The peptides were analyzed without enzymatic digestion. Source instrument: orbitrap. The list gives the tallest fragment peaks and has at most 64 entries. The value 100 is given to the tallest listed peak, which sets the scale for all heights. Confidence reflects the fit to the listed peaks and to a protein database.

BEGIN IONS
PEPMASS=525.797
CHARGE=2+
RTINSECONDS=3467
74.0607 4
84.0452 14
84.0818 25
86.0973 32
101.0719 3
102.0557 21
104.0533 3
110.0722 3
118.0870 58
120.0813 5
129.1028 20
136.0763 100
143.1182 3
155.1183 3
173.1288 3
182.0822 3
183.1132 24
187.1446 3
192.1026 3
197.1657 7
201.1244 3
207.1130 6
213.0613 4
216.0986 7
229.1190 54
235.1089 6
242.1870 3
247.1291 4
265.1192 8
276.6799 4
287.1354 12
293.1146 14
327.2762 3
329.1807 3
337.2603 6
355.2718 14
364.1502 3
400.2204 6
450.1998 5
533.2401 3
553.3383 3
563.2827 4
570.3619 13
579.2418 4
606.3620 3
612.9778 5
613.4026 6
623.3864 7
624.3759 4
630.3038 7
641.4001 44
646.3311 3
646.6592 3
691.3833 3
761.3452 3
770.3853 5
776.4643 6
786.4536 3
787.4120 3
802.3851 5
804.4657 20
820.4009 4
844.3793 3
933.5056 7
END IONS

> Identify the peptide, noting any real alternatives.
KLISQAYEV (prob. 99%)

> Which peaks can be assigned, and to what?
imm. E-H2O at 84.05 | imm. K-NH3 at 84.08 | imm. L/I at 86.10 | imm. Q at 101.07 | imm. E at 102.06 | y1+ at 118.09 | imm. Y at 136.08 | IS-CO internal at 173.13 | IS-H2O internal at 183.11 | IS internal at 201.12 | AY-CO internal at 207.11 | SQ internal at 216.10 | y2-H2O+ at 229.12 | AY internal at 235.11 | b2+ at 242.19 | y2+ at 247.13 | YE-CO internal at 265.12 | b5-H2O++ at 276.68 | SQA internal at 287.14 | YE internal at 293.11 | a3+ at 327.28 | ISQ internal at 329.18 | b3-H2O+ at 337.26 | b3+ at 355.27 | AYE internal at 364.15 | ISQA internal at 400.22 | SQAY internal at 450.20 | b5-NH3+ at 553.34 | b5+ at 570.36 | a6+ at 613.40 | b6-H2O+ at 623.39 | b6-NH3+ at 624.38 | b6+ at 641.40 | a7+ at 776.46 | b7-H2O+ at 786.45 | b7+ at 804.47 | b8+ at 933.51